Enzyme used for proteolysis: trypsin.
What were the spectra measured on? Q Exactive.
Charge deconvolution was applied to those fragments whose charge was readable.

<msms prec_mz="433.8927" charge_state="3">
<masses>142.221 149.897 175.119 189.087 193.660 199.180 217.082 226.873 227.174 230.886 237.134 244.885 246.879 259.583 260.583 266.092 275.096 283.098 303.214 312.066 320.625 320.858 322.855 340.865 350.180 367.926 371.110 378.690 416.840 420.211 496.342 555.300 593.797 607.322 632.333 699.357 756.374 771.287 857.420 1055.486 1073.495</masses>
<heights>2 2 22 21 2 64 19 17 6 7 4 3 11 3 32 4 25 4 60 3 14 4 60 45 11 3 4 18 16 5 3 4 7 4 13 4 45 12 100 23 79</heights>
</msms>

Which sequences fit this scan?
* LISETGGSHDKR (confidence 99%)

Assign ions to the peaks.
175.119	y(1)
189.087	internal SE-CO
199.180	a(2)
217.082	internal SE
227.174	b(2)
303.214	y(2)
350.180	y(6)++
378.690	y(7)++
420.211	y(8)-H2O++
555.300	y(4)
593.797	y(11)++
699.357	y(6)
756.374	y(7)
857.420	y(8)
1055.486	y(10)-H2O
1073.495	y(10)

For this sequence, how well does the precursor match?
The error is -1.2 ppm relative to the theoretical m/z of 433.8932.